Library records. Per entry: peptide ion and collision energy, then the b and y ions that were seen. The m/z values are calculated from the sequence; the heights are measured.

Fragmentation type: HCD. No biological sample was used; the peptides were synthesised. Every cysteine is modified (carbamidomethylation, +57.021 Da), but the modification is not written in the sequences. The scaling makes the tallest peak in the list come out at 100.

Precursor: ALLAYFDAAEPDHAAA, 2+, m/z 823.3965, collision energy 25
productMz:161.092 ab:1.15 ann:y2
productMz:185.128 ab:61.87 ann:b2
productMz:232.129 ab:0.81 ann:y3
productMz:298.213 ab:100.00 ann:b3
productMz:369.188 ab:10.19 ann:y4
productMz:369.250 ab:72.66 ann:b4
productMz:484.209 ab:1.63 ann:y10(2+)
productMz:484.215 ab:1.63 ann:y5
productMz:532.313 ab:30.93 ann:b5
productMz:557.744 ab:1.96 ann:y11(2+)
productMz:581.268 ab:99.95 ann:y6
productMz:639.275 ab:12.35 ann:y12(2+)
productMz:674.794 ab:2.47 ann:y13(2+)
productMz:679.381 ab:13.57 ann:b6
productMz:707.836 ab:1.37 ann:b13(2+)
productMz:710.310 ab:32.54 ann:y7
productMz:731.336 ab:11.23 ann:y14(2+)
productMz:743.354 ab:3.27 ann:b14(2+)
productMz:778.873 ab:3.61 ann:b15(2+)
productMz:781.348 ab:31.98 ann:y8
productMz:787.878 ab:0.87 ann:y15(2+)
productMz:794.408 ab:8.61 ann:b7
productMz:852.385 ab:27.93 ann:y9
productMz:865.445 ab:8.54 ann:b8
productMz:936.483 ab:9.48 ann:b9
productMz:967.412 ab:52.69 ann:y10
productMz:1065.525 ab:10.52 ann:b10
productMz:1114.480 ab:77.54 ann:y11
productMz:1277.543 ab:55.18 ann:y12
productMz:1348.580 ab:32.57 ann:y13
productMz:1414.664 ab:0.59 ann:b13
productMz:1461.664 ab:7.71 ann:y14
productMz:1485.701 ab:0.49 ann:b14

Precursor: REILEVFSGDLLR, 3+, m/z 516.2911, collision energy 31
productMz:175.119 ab:8.68 ann:y1
productMz:288.203 ab:3.89 ann:y2
productMz:321.184 ab:3.57 ann:b5(2+)
productMz:330.687 ab:4.03 ann:y6(2+)
productMz:399.235 ab:9.01 ann:b3
productMz:401.287 ab:9.92 ann:y3
productMz:404.222 ab:5.33 ann:y7(2+)
productMz:487.769 ab:2.37 ann:b8(2+)
productMz:512.319 ab:15.82 ann:b4
productMz:516.314 ab:100.00 ann:y4
productMz:573.336 ab:37.40 ann:y5
productMz:641.362 ab:86.38 ann:b5
productMz:660.367 ab:80.32 ann:y6
productMz:740.430 ab:68.60 ann:b6
productMz:807.436 ab:36.60 ann:y7
productMz:887.499 ab:11.42 ann:b7
productMz:906.504 ab:4.36 ann:y8

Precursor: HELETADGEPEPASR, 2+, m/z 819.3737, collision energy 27
productMz:175.119 ab:4.35 ann:y1
productMz:262.151 ab:1.82 ann:y2
productMz:267.109 ab:95.46 ann:b2
productMz:380.193 ab:24.41 ann:b3
productMz:430.241 ab:39.97 ann:y4
productMz:509.235 ab:33.54 ann:b4
productMz:559.283 ab:1.12 ann:y5
productMz:610.283 ab:14.71 ann:b5
productMz:656.336 ab:61.67 ann:y6
productMz:681.320 ab:14.73 ann:b6
productMz:750.844 ab:1.79 ann:y14(2+)
productMz:785.379 ab:6.91 ann:y7
productMz:796.347 ab:40.87 ann:b7
productMz:842.400 ab:58.50 ann:y8
productMz:853.369 ab:4.37 ann:b8
productMz:957.427 ab:31.86 ann:y9
productMz:982.411 ab:37.62 ann:b9
productMz:1028.464 ab:29.64 ann:y10
productMz:1129.512 ab:48.66 ann:y11
productMz:1208.507 ab:18.68 ann:b11
productMz:1258.555 ab:36.72 ann:y12
productMz:1371.639 ab:100.00 ann:y13
productMz:1376.596 ab:1.46 ann:b13
productMz:1500.681 ab:26.17 ann:y14

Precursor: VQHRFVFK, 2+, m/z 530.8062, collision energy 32
productMz:147.113 ab:54.15 ann:y1
productMz:228.134 ab:23.73 ann:b2
productMz:261.151 ab:2.93 ann:b4(2+)
productMz:294.181 ab:59.28 ann:y2
productMz:334.685 ab:21.89 ann:b5(2+)
productMz:365.193 ab:7.03 ann:b3
productMz:384.219 ab:33.64 ann:b6(2+)
productMz:393.250 ab:2.65 ann:y3
productMz:417.243 ab:39.72 ann:y6(2+)
productMz:457.753 ab:14.14 ann:b7(2+)
productMz:481.272 ab:31.05 ann:y7(2+)
productMz:521.294 ab:18.74 ann:b4
productMz:540.318 ab:12.56 ann:y4
productMz:668.363 ab:23.68 ann:b5
productMz:696.419 ab:15.92 ann:y5
productMz:767.431 ab:62.60 ann:b6
productMz:833.478 ab:100.00 ann:y6
productMz:914.500 ab:43.31 ann:b7
productMz:961.537 ab:10.18 ann:y7

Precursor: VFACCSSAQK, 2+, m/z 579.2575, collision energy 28
productMz:147.113 ab:15.89 ann:y1
productMz:247.144 ab:42.36 ann:b2
productMz:318.181 ab:7.18 ann:b3
productMz:420.671 ab:5.74 ann:y7(2+)
productMz:433.241 ab:5.44 ann:y4
productMz:456.189 ab:8.46 ann:y8(2+)
productMz:520.273 ab:6.49 ann:y5
productMz:529.723 ab:7.89 ann:y9(2+)
productMz:680.303 ab:21.62 ann:y6
productMz:840.334 ab:36.11 ann:y7
productMz:911.371 ab:100.00 ann:y8
productMz:1058.439 ab:15.34 ann:y9

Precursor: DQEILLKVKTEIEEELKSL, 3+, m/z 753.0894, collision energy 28
productMz:132.102 ab:84.18 ann:y1
productMz:219.134 ab:81.45 ann:y2
productMz:244.093 ab:100.00 ann:b2
productMz:347.229 ab:38.11 ann:y3
productMz:373.135 ab:94.29 ann:b3
productMz:460.313 ab:19.56 ann:y4
productMz:486.219 ab:33.89 ann:b4
productMz:595.811 ab:14.45 ann:y10(2+)
productMz:599.304 ab:38.87 ann:b5
productMz:649.372 ab:22.34 ann:b11(2+)
productMz:705.914 ab:12.51 ann:b12(2+)
productMz:709.393 ab:84.13 ann:y12(2+)
productMz:712.388 ab:30.49 ann:b6
productMz:718.398 ab:30.37 ann:y6
productMz:773.440 ab:38.09 ann:y13(2+)
productMz:829.982 ab:46.48 ann:y14(2+)
productMz:847.441 ab:29.49 ann:y7
productMz:886.524 ab:54.83 ann:y15(2+)
productMz:899.478 ab:32.23 ann:b15(2+)
productMz:939.551 ab:29.54 ann:b8
productMz:943.066 ab:56.49 ann:y16(2+)
productMz:956.020 ab:42.65 ann:b16(2+)
productMz:960.525 ab:19.25 ann:y8
productMz:1007.588 ab:54.83 ann:y17(2+)
productMz:1020.067 ab:26.10 ann:b17(2+)

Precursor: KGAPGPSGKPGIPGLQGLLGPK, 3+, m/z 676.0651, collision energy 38
productMz:147.113 ab:7.60 ann:y1
productMz:186.124 ab:13.61 ann:b2
productMz:244.166 ab:22.57 ann:y2
productMz:257.161 ab:27.44 ann:b3
productMz:301.187 ab:41.80 ann:y3
productMz:354.214 ab:2.41 ann:b4
productMz:411.235 ab:7.90 ann:b5
productMz:414.271 ab:26.49 ann:y4
productMz:439.248 ab:2.72 ann:b10(2+)
productMz:467.759 ab:4.74 ann:b11(2+)
productMz:490.300 ab:37.40 ann:y10(2+)
productMz:508.288 ab:1.05 ann:b6
productMz:527.355 ab:7.43 ann:y5
productMz:584.377 ab:33.40 ann:y6
productMz:595.320 ab:9.60 ann:b7
productMz:601.338 ab:1.39 ann:b14(2+)
productMz:652.341 ab:9.29 ann:b8
productMz:712.435 ab:21.40 ann:y7
productMz:750.420 ab:2.83 ann:b17(2+)
productMz:780.436 ab:24.16 ann:b9
productMz:806.962 ab:1.51 ann:b18(2+)
productMz:808.480 ab:1.37 ann:y17(2+)
productMz:825.519 ab:14.45 ann:y8
productMz:836.991 ab:1.26 ann:y18(2+)
productMz:877.489 ab:2.35 ann:b10
productMz:882.541 ab:37.52 ann:y9
productMz:885.517 ab:5.40 ann:y19(2+)
productMz:934.510 ab:4.68 ann:b11
productMz:949.547 ab:0.92 ann:y21(2+)
productMz:979.594 ab:100.00 ann:y10
productMz:1047.595 ab:14.58 ann:b12
productMz:1092.678 ab:1.47 ann:y11
productMz:1149.699 ab:2.92 ann:y12
productMz:1246.752 ab:21.81 ann:y13

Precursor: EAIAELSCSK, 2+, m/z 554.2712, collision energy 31
productMz:147.113 ab:25.90 ann:y1
productMz:201.087 ab:56.40 ann:b2
productMz:314.171 ab:17.35 ann:b3
productMz:394.175 ab:12.36 ann:y3
productMz:454.231 ab:5.66 ann:y8(2+)
productMz:481.208 ab:35.42 ann:y4
productMz:514.251 ab:8.98 ann:b5
productMz:594.292 ab:49.46 ann:y5
productMz:723.334 ab:52.49 ann:y6
productMz:794.371 ab:100.00 ann:y7
productMz:907.455 ab:21.44 ann:y8

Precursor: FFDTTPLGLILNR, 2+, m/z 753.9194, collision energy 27
productMz:175.119 ab:1.38 ann:y1
productMz:289.162 ab:3.23 ann:y2
productMz:295.144 ab:10.76 ann:b2
productMz:402.246 ab:6.16 ann:y3
productMz:410.171 ab:13.89 ann:b3
productMz:448.290 ab:6.15 ann:y8(2+)
productMz:498.814 ab:1.80 ann:y9(2+)
productMz:511.219 ab:5.82 ann:b4
productMz:515.330 ab:7.22 ann:y4
productMz:549.338 ab:0.12 ann:y10(2+)
productMz:606.851 ab:0.21 ann:y11(2+)
productMz:612.266 ab:6.99 ann:b5
productMz:628.414 ab:2.47 ann:y5
productMz:680.385 ab:0.78 ann:y12(2+)
productMz:685.436 ab:10.32 ann:y6
productMz:709.319 ab:0.26 ann:b6
productMz:798.520 ab:2.87 ann:y7
productMz:822.403 ab:0.58 ann:b7
productMz:895.572 ab:100.00 ann:y8
productMz:992.509 ab:0.76 ann:b9
productMz:996.620 ab:11.90 ann:y9
productMz:1097.668 ab:8.04 ann:y10
productMz:1105.593 ab:0.49 ann:b10
productMz:1212.695 ab:16.27 ann:y11
productMz:1218.677 ab:0.17 ann:b11
productMz:1359.763 ab:0.67 ann:y12

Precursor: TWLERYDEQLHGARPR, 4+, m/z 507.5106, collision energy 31
productMz:175.119 ab:2.63 ann:y1
productMz:272.172 ab:1.64 ann:y2
productMz:288.134 ab:8.24 ann:b2
productMz:347.199 ab:2.83 ann:y6(2+)
productMz:403.741 ab:1.26 ann:y7(2+)
productMz:467.770 ab:2.53 ann:y8(2+)
productMz:499.927 ab:2.73 ann:y12(3+)
productMz:532.291 ab:5.54 ann:y9(2+)
productMz:542.941 ab:13.29 ann:y13(3+)
productMz:556.331 ab:3.04 ann:y5
productMz:580.636 ab:100.00 ann:y14(3+)
productMz:589.805 ab:1.61 ann:y10(2+)
productMz:618.308 ab:0.55 ann:b15(3+)
productMz:642.662 ab:17.50 ann:y15(3+)
productMz:671.337 ab:1.98 ann:y11(2+)
productMz:693.390 ab:0.63 ann:y6

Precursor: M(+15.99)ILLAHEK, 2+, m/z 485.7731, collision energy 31
productMz:147.113 ab:14.81 ann:y1
productMz:261.127 ab:27.03 ann:b2
productMz:276.155 ab:11.98 ann:y2
productMz:355.713 ab:4.13 ann:y6(2+)
productMz:374.211 ab:27.76 ann:b3
productMz:413.214 ab:24.29 ann:y3
productMz:484.251 ab:31.52 ann:y4
productMz:487.295 ab:2.29 ann:b4
productMz:558.332 ab:3.74 ann:b5
productMz:597.336 ab:48.78 ann:y5
productMz:695.391 ab:2.20 ann:b6
productMz:710.420 ab:100.00 ann:y6
productMz:823.504 ab:11.76 ann:y7

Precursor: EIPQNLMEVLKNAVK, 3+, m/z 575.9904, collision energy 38
productMz:147.113 ab:92.72 ann:y1
productMz:243.134 ab:41.36 ann:b2
productMz:246.181 ab:28.32 ann:y2
productMz:280.182 ab:4.72 ann:y5(2+)
productMz:317.218 ab:19.65 ann:y3
productMz:336.724 ab:15.99 ann:y6(2+)
productMz:386.258 ab:13.17 ann:y7(2+)
productMz:431.261 ab:72.95 ann:y4
productMz:450.779 ab:7.29 ann:y8(2+)
productMz:516.299 ab:25.66 ann:y9(2+)
productMz:559.356 ab:88.62 ann:y5
productMz:572.842 ab:13.46 ann:y10(2+)
productMz:582.288 ab:3.14 ann:b5
productMz:629.863 ab:28.30 ann:y11(2+)
productMz:672.440 ab:100.00 ann:y6
productMz:693.892 ab:24.62 ann:y12(2+)
productMz:742.419 ab:56.45 ann:y13(2+)
productMz:771.509 ab:58.69 ann:y7
productMz:900.551 ab:72.75 ann:y8
productMz:1031.592 ab:74.17 ann:y9
productMz:1144.676 ab:24.45 ann:y10
productMz:1258.719 ab:32.98 ann:y11
productMz:1386.777 ab:5.09 ann:y12

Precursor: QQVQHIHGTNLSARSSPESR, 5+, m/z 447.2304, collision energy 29
productMz:175.119 ab:10.92 ann:y1
productMz:244.627 ab:7.78 ann:y4(2+)
productMz:262.151 ab:41.77 ann:y2
productMz:391.194 ab:11.69 ann:y3
productMz:409.709 ab:2.82 ann:y7(2+)
productMz:436.230 ab:7.14 ann:b7(2+)
productMz:445.228 ab:32.06 ann:y8(2+)
productMz:488.246 ab:11.16 ann:y4
productMz:488.744 ab:100.00 ann:y9(2+)
productMz:500.250 ab:3.86 ann:y14(3+)
productMz:545.286 ab:16.66 ann:y10(2+)
productMz:572.286 ab:13.94 ann:b10(2+)
productMz:575.278 ab:2.61 ann:y5
productMz:602.307 ab:8.87 ann:y11(2+)
productMz:621.310 ab:6.62 ann:b5
productMz:626.317 ab:5.31 ann:y17(3+)
productMz:662.310 ab:6.15 ann:y6
productMz:672.344 ab:2.82 ann:b12(2+)
productMz:681.342 ab:5.03 ann:y13(2+)
productMz:749.871 ab:5.58 ann:y14(2+)